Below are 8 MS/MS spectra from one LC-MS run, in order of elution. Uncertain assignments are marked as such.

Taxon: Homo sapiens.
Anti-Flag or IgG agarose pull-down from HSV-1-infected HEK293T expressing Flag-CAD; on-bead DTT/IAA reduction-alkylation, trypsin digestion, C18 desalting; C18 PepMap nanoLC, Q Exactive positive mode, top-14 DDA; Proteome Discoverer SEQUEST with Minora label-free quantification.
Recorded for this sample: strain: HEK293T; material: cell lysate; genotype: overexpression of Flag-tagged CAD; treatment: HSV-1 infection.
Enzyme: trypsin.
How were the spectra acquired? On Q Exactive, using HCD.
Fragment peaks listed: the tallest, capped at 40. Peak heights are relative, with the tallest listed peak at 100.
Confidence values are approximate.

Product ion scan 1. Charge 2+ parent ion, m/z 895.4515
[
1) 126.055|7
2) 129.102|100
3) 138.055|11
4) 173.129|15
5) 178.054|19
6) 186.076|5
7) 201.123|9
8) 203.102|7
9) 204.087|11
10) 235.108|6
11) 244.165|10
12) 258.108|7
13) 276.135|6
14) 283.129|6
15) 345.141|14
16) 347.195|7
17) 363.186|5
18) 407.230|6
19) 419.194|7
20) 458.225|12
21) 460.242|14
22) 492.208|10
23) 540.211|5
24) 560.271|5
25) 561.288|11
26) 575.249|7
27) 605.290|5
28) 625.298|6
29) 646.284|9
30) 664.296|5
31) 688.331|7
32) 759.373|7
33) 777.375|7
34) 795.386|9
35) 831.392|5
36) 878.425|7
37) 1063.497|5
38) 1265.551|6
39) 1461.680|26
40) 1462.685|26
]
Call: TVKPVSDMELETPTDK
Match probability: 0.90
Alternative assignments: -
Calculated monoisotopic mass: 1788.8815 Da | Share of listed intensity explained: 53% | Source protein: Multifunctional protein CAD (CAD, P27708) | Precursor neutral mass: 1788.888 Da | Order not fixed by the main ion series: T1-V2, P4-V5, S6-D7, M8-E11, T14-K16
Assigned peaks:
[
1) 126.055|7 unknown
2) 129.102|100 y1-18
3) 138.055|11 unknown
4) 173.129|15 a2
5) 178.054|19 unknown
6) 186.076|5 unknown
7) 201.123|9 b2
8) 203.102|7 unknown
9) 204.087|11 unknown
10) 235.108|6 unknown
11) 244.165|10 unknown
12) 258.108|7 unknown
13) 276.135|6 unknown
14) 283.129|6 unknown
15) 345.141|14 unknown
16) 347.195|7 unknown
17) 363.186|5 y3
18) 407.230|6 unknown
19) 419.194|7 unknown
20) 458.225|12 y8-17^2
21) 460.242|14 y4
22) 492.208|10 unknown
23) 540.211|5 unknown
24) 560.271|5 unknown
25) 561.288|11 y5
26) 575.249|7 unknown
27) 605.290|5 unknown
28) 625.298|6 unknown
29) 646.284|9 unknown
30) 664.296|5 unknown
31) 688.331|7 unknown
32) 759.373|7 unknown
33) 777.375|7 unknown
34) 795.386|9 y14^2
35) 831.392|5 unknown
36) 878.425|7 unknown
37) 1063.497|5 y9
38) 1265.551|6 y11
39) 1461.680|26 y13
40) 1462.685|26 y13 iso1
]

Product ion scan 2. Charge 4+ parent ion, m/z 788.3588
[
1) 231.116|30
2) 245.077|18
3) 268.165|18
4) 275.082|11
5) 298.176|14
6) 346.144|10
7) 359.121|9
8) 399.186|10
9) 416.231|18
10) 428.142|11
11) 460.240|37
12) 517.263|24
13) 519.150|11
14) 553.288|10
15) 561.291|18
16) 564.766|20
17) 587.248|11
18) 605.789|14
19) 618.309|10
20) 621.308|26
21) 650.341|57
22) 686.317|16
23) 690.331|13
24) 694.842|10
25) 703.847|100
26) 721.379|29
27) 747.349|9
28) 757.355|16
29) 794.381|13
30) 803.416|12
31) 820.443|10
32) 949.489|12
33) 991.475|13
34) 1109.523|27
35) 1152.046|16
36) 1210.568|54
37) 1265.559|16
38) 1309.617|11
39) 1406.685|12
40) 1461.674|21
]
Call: MVDENC[+57.0215]VGFDHTVK[+57.0215]PVSDMELETPTDK
Match probability: 0.20
Alternative assignments: MVDENC[+57.0215]VGFDH[+57.0215]TVKPVSDMELETPTDK, probability 0.15; MVDENC[+57.0215]VGFD[+57.0215]HTVKPVSDMELETPTDK, probability 0.05
Precursor neutral mass: 3149.406 Da
Assigned peaks (best match):
[
1) 231.116|30 b2
2) 245.077|18 unknown
3) 268.165|18 unknown
4) 275.082|11 unknown
5) 298.176|14 unknown
6) 346.144|10 b3
7) 359.121|9 internal DEN
8) 399.186|10 internal PVSD
9) 416.231|18 unknown
10) 428.142|11 unknown
11) 460.240|37 y4
12) 517.263|24 unknown
13) 519.150|11 internal DENC[+57.0215]
14) 553.288|10 unknown
15) 561.291|18 y5
16) 564.766|20 unknown
17) 587.248|11 unknown
18) 605.789|14 unknown
19) 618.309|10 unknown
20) 621.308|26 unknown
21) 650.341|57 unknown
22) 686.317|16 unknown
23) 690.331|13 y6
24) 694.842|10 unknown
25) 703.847|100 unknown
26) 721.379|29 unknown
27) 747.349|9 unknown
28) 757.355|16 unknown
29) 794.381|13 unknown
30) 803.416|12 y7
31) 820.443|10 unknown
32) 949.489|12 unknown
33) 991.475|13 unknown
34) 1109.523|27 unknown
35) 1152.046|16 y20^2
36) 1210.568|54 unknown
37) 1265.559|16 y11
38) 1309.617|11 unknown
39) 1406.685|12 unknown
40) 1461.674|21 y13
]

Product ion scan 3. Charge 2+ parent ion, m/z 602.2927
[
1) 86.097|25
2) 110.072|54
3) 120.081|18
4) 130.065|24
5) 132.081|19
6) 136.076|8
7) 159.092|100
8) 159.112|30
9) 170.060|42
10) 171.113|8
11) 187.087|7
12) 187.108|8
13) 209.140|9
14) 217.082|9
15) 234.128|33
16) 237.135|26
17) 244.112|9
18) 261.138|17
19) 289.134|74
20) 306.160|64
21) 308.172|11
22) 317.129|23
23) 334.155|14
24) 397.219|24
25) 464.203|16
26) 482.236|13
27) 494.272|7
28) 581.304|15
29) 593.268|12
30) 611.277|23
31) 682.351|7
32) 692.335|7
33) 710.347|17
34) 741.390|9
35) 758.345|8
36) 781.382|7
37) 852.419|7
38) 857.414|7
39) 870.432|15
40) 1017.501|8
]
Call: WFESSGIHVAA
Match probability: 0.90
Alternative assignments: -
Calculated monoisotopic mass: 1202.5720 Da | Share of listed intensity explained: 48% | Source protein: Multifunctional protein CAD (CAD, P27708) | Precursor neutral mass: 1202.571 Da | Order not fixed by the main ion series: S4-I7, H8-A11
Assigned peaks:
[
1) 86.097|25 Imm-L/I
2) 110.072|54 Imm-H
3) 120.081|18 Imm-F
4) 130.065|24 unknown
5) 132.081|19 unknown
6) 136.076|8 unknown
7) 159.092|100 Imm-W
8) 159.112|30 unknown
9) 170.060|42 unknown
10) 171.113|8 internal GI
11) 187.087|7 unknown
12) 187.108|8 unknown
13) 209.140|9 internal HV-28
14) 217.082|9 internal ES
15) 234.128|33 unknown
16) 237.135|26 internal HV
17) 244.112|9 unknown
18) 261.138|17 unknown
19) 289.134|74 unknown
20) 306.160|64 a2
21) 308.172|11 internal GIH
22) 317.129|23 unknown
23) 334.155|14 b2
24) 397.219|24 y4
25) 464.203|16 unknown
26) 482.236|13 unknown
27) 494.272|7 unknown
28) 581.304|15 unknown
29) 593.268|12 unknown
30) 611.277|23 unknown
31) 682.351|7 unknown
32) 692.335|7 unknown
33) 710.347|17 unknown
34) 741.390|9 y8
35) 758.345|8 unknown
36) 781.382|7 unknown
37) 852.419|7 y9-18
38) 857.414|7 unknown
39) 870.432|15 y9
40) 1017.501|8 y10
]

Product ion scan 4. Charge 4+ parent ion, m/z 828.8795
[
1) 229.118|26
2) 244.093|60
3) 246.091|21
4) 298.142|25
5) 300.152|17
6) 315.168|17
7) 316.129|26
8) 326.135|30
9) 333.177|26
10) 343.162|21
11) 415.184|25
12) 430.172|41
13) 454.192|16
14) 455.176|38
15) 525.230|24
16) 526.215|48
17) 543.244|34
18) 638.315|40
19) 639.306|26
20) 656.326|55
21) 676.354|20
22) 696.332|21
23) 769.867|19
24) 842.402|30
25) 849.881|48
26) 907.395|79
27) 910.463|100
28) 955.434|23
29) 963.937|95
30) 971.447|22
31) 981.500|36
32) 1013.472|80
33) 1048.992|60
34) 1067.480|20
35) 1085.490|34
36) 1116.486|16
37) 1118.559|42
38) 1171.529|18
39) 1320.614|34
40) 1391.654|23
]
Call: QDVEALWENMAVIDC[+57.0215]FASDHAPHTLEE[+57.0215]K
Match probability: 0.50
Alternative assignments: QDVEALWENMAVIDC[+57.0215]FASDHAPHTLEEK[+57.0215], probability 0.20
Precursor neutral mass: 3311.489 Da
Assigned peaks (best match):
[
1) 229.118|26 internal VE
2) 244.093|60 b2
3) 246.091|21 internal NM
4) 298.142|25 unknown
5) 300.152|17 unknown
6) 315.168|17 a3
7) 316.129|26 internal WE
8) 326.135|30 b3-17
9) 333.177|26 y2
10) 343.162|21 b3
11) 415.184|25 internal DVEA
12) 430.172|41 internal WEN
13) 454.192|16 b4-18
14) 455.176|38 b4-17
15) 525.230|24 b5-18
16) 526.215|48 b5-17
17) 543.244|34 b5
18) 638.315|40 b6-18
19) 639.306|26 unknown
20) 656.326|55 b6
21) 676.354|20 y5
22) 696.332|21 y12^2
23) 769.867|19 y13^2
24) 842.402|30 b7
25) 849.881|48 y14^2
26) 907.395|79 y15^2
27) 910.463|100 y7
28) 955.434|23 unknown
29) 963.937|95 y16^2
30) 971.447|22 b8
31) 981.500|36 y8
32) 1013.472|80 y17^2
33) 1048.992|60 y18^2
34) 1067.480|20 b9-18
35) 1085.490|34 b9
36) 1116.486|16 unknown
37) 1118.559|42 y9
38) 1171.529|18 y20^2
39) 1320.614|34 y11
40) 1391.654|23 y12
]

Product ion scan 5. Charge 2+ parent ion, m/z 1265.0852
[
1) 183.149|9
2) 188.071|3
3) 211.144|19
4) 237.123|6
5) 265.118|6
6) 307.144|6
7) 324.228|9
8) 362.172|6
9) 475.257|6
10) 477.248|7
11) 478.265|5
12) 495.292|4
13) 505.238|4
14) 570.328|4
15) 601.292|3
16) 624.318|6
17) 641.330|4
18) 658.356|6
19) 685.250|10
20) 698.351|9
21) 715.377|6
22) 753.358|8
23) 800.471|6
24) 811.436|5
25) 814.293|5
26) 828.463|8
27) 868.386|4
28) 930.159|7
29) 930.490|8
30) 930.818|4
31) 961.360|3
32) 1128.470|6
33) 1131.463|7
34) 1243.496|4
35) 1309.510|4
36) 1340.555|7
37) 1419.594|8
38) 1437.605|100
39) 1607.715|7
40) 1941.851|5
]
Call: TYPLIGNYGIPPDEMDEFGLC[+57.0215]K
Match probability: 0.99
Alternative assignments: -
Calculated monoisotopic mass: 2528.1603 Da | Share of listed intensity explained: 74% | Source protein: Multifunctional protein CAD (CAD, P27708) | Precursor neutral mass: 2528.156 Da | Order not fixed by the main ion series: T1-Y2, G6-Y8, G9-I10, E14-M15, G19-L20, C21-K22
Assigned peaks:
[
1) 183.149|9 internal PL-28
2) 188.071|3 unknown
3) 211.144|19 internal PL
4) 237.123|6 a2
5) 265.118|6 b2
6) 307.144|6 y2
7) 324.228|9 internal PLI
8) 362.172|6 b3
9) 475.257|6 b4
10) 477.248|7 y4
11) 478.265|5 unknown
12) 495.292|4 internal PLIGN
13) 505.238|4 unknown
14) 570.328|4 b5-18
15) 601.292|3 unknown
16) 624.318|6 y5
17) 641.330|4 unknown
18) 658.356|6 internal PLIGNY
19) 685.250|10 internal PPDEMD
20) 698.351|9 unknown
21) 715.377|6 unknown
22) 753.358|8 y6
23) 800.471|6 unknown
24) 811.436|5 unknown
25) 814.293|5 unknown
26) 828.463|8 unknown
27) 868.386|4 y7
28) 930.159|7 unknown
29) 930.490|8 unknown
30) 930.818|4 unknown
31) 961.360|3 unknown
32) 1128.470|6 y9
33) 1131.463|7 unknown
34) 1243.496|4 y10
35) 1309.510|4 unknown
36) 1340.555|7 y11
37) 1419.594|8 y12-18
38) 1437.605|100 y12
39) 1607.715|7 y14
40) 1941.851|5 y17
]

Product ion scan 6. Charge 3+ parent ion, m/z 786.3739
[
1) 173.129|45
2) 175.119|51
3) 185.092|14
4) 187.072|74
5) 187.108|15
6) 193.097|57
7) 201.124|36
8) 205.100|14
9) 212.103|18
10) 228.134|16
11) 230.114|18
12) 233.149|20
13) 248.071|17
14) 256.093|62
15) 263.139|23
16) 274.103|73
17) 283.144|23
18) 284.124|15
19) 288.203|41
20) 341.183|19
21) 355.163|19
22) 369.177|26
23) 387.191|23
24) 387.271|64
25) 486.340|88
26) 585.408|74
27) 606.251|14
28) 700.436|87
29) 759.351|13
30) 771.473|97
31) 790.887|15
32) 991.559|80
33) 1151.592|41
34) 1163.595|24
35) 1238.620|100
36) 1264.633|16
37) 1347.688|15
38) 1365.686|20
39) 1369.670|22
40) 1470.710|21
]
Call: none found
Precursor neutral mass: 2356.100 Da

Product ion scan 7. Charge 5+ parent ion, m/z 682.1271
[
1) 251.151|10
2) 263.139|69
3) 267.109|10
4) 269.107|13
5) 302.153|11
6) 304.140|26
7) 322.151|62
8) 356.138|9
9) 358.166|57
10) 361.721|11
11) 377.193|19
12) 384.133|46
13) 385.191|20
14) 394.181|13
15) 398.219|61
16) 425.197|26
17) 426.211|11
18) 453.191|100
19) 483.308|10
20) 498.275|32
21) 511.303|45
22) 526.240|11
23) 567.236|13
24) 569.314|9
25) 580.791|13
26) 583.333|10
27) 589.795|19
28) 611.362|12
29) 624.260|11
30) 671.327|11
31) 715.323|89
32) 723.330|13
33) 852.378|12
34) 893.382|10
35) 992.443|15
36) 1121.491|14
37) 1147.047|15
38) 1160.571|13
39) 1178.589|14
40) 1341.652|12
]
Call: IFHLPPQEDTYVEVDLEHEWTIPSHMPF
Match probability: 0.90
Alternative assignments: -
Calculated monoisotopic mass: 3405.6016 Da | Share of listed intensity explained: 70% | Source protein: Multifunctional protein CAD (CAD, P27708) | Precursor neutral mass: 3405.599 Da | Order not fixed by the main ion series: I1-H3, P5-T10, V12-I22, P23-H25, P27-F28
Assigned peaks:
[
1) 251.151|10 internal HL
2) 263.139|69 y2
3) 267.109|10 internal EH
4) 269.107|13 internal HM
5) 302.153|11 unknown
6) 304.140|26 internal PSH-18
7) 322.151|62 internal PSH
8) 356.138|9 internal SHM
9) 358.166|57 y6^2
10) 361.721|11 unknown
11) 377.193|19 unknown
12) 384.133|46 unknown
13) 385.191|20 unknown
14) 394.181|13 y3
15) 398.219|61 b3
16) 425.197|26 unknown
17) 426.211|11 unknown
18) 453.191|100 internal HEW
19) 483.308|10 a4
20) 498.275|32 internal WTIP
21) 511.303|45 b4
22) 526.240|11 unknown
23) 567.236|13 unknown
24) 569.314|9 unknown
25) 580.791|13 b10-18^2
26) 583.333|10 unknown
27) 589.795|19 b10^2
28) 611.362|12 unknown
29) 624.260|11 unknown
30) 671.327|11 b11^2
31) 715.323|89 y6
32) 723.330|13 unknown
33) 852.378|12 unknown
34) 893.382|10 unknown
35) 992.443|15 unknown
36) 1121.491|14 unknown
37) 1147.047|15 unknown
38) 1160.571|13 b10-18
39) 1178.589|14 b10
40) 1341.652|12 b11
]

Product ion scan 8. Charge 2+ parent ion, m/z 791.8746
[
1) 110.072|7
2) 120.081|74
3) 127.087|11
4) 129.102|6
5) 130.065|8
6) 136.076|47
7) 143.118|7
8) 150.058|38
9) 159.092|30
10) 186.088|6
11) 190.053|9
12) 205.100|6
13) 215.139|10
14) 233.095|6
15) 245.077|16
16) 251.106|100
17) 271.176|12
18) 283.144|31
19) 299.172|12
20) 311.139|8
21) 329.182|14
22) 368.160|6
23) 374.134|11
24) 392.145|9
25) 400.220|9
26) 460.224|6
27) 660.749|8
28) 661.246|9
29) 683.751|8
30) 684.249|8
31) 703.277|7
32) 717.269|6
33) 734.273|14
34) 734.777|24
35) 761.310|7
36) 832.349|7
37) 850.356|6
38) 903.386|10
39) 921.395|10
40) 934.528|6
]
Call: EDFASGTAAALAGGITM
Match probability: 0.90
Alternative assignments: -
Calculated monoisotopic mass: 1581.7345 Da | Share of listed intensity explained: 54% | Source protein: Multifunctional protein CAD (CAD, P27708) | Precursor neutral mass: 1581.735 Da | Order not fixed by the main ion series: E1-D2, A4-A9, L11-I15
Assigned peaks:
[
1) 110.072|7 unknown
2) 120.081|74 Imm-F
3) 127.087|11 unknown
4) 129.102|6 unknown
5) 130.065|8 unknown
6) 136.076|47 unknown
7) 143.118|7 unknown
8) 150.058|38 y1
9) 159.092|30 unknown
10) 186.088|6 internal AGG
11) 190.053|9 unknown
12) 205.100|6 unknown
13) 215.139|10 internal IT
14) 233.095|6 y2-18
15) 245.077|16 b2
16) 251.106|100 y2
17) 271.176|12 unknown
18) 283.144|31 unknown
19) 299.172|12 internal LAGG
20) 311.139|8 unknown
21) 329.182|14 internal GGIT
22) 368.160|6 unknown
23) 374.134|11 b3-18
24) 392.145|9 b3
25) 400.220|9 unknown
26) 460.224|6 y5-18
27) 660.749|8 unknown
28) 661.246|9 unknown
29) 683.751|8 unknown
30) 684.249|8 unknown
31) 703.277|7 unknown
32) 717.269|6 unknown
33) 734.273|14 unknown
34) 734.777|24 unknown
35) 761.310|7 b8-18
36) 832.349|7 b9-18
37) 850.356|6 b9
38) 903.386|10 b10-18
39) 921.395|10 b10
40) 934.528|6 unknown
]